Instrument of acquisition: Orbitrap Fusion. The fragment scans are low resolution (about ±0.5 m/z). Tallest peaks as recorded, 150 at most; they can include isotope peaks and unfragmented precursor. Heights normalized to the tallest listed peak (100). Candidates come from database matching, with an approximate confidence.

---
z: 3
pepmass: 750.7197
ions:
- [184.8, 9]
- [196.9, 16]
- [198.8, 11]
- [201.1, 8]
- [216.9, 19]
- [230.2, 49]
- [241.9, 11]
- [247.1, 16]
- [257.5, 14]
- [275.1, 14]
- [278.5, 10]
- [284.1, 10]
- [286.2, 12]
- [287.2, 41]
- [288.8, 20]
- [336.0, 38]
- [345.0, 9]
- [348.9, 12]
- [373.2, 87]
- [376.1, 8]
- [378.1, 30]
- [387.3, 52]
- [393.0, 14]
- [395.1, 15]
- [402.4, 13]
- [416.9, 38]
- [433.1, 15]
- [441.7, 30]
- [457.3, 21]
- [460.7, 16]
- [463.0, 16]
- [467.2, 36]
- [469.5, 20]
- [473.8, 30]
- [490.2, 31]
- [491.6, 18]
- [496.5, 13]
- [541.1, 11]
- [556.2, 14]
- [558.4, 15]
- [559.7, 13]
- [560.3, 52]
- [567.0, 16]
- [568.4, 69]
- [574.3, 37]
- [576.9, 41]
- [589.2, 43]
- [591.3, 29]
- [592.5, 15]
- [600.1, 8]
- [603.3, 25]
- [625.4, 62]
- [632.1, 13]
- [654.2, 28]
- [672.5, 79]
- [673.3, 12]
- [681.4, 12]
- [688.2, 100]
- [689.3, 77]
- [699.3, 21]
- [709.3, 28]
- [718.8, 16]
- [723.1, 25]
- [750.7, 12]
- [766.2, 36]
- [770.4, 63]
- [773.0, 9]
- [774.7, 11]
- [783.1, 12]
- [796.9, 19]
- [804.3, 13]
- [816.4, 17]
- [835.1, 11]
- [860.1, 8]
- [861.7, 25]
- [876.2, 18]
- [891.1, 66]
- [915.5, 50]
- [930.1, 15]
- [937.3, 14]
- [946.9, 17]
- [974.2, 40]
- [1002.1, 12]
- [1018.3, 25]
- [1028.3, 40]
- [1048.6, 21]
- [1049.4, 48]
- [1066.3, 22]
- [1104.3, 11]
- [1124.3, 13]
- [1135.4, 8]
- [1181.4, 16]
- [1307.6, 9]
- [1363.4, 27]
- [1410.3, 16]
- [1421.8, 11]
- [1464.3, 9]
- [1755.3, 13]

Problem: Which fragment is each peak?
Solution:
- y1 +K(tmt), 376.1
- y2 +S, 463.0
- y3 +Q, 591.3
- y4 +P, 688.2
- y8, 1104.3
- b2 +(tmt)-IF, 490.2
- b3 +L, 603.3
- b4 +S(ph), 770.4
- b6 +TF, 1018.3
- b7-H3PO4, 1048.6
- b8-H3PO4^2, 568.4
- b11-H2O^2, 773.0
- b7^2 or y3-NH3, 574.3

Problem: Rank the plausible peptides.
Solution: (tmt)-IFLS(ph)TFQSEAEPQSK(tmt)
Conf.: fairly high, 85%
Could also be: (tmt)-IFLST(ph)FQSEAEPQSK(tmt), very low, 15%

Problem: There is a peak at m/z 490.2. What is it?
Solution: At m/z 490.2 the ion is b2, which denotes the first 2 residues (IF), charge 1+.

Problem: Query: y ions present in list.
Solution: y1, y2, y3, y4 and y8.

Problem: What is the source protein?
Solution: G-protein coupled receptor 39 (GPR39, O43194), residues 408 to 422.

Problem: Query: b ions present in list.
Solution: b2, b3, b4 and b6.